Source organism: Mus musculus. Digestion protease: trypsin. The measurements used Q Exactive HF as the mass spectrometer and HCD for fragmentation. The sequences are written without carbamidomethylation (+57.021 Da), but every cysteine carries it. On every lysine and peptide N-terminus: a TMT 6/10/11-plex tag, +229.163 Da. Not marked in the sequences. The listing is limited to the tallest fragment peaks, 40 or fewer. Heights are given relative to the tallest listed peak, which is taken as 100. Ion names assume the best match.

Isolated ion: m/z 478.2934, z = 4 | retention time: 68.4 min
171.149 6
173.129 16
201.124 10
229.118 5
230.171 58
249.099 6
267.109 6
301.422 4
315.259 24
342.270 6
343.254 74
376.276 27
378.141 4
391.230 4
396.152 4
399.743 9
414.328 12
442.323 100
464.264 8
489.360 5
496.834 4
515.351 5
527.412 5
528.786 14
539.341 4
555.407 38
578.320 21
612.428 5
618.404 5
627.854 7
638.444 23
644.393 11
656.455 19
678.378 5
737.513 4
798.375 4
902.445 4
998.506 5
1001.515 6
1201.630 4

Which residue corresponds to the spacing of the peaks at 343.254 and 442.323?
Measured gap 99.069 versus residue mass 99.068: a match to valine (V).

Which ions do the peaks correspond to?
| m/z | ion |
|---|---|
| 376.276 | y1 |
| 399.743 | y4(2+) |
| 464.264 | y5(2+) |
| 528.786 | y6(2+) |
| 578.320 | y7(2+) |
| 627.854 | y8(2+) |
| 678.378 | y9(2+) |
| 343.254 | b1 |
| 442.323 | b2 |
| 555.407 | b3 |
| 656.455 | b4 |
| 515.351 | y2-NH3 |
| 644.393 | y3-NH3 |
| 391.230 | y4-NH3(2+) |
| 638.444 | b4-H2O |
| 737.513 | b5-H2O |
| 315.259 | a1 |
| 414.328 | a2 |
| 527.412 | a3 |
| 173.129 | TV-CO internal |
| 201.124 | TV internal |
| 229.118 | VE internal |
| 249.099 | EH-H2O internal |
| 267.109 | EH internal |
| 378.141 | EEH-H2O internal |
| 396.152 | EEH internal |
| 230.171 | tag ion |

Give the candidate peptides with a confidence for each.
{"IVITVVEEHERK": "99%"}

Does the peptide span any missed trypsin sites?
No cut occurred after R11, so the count is 1.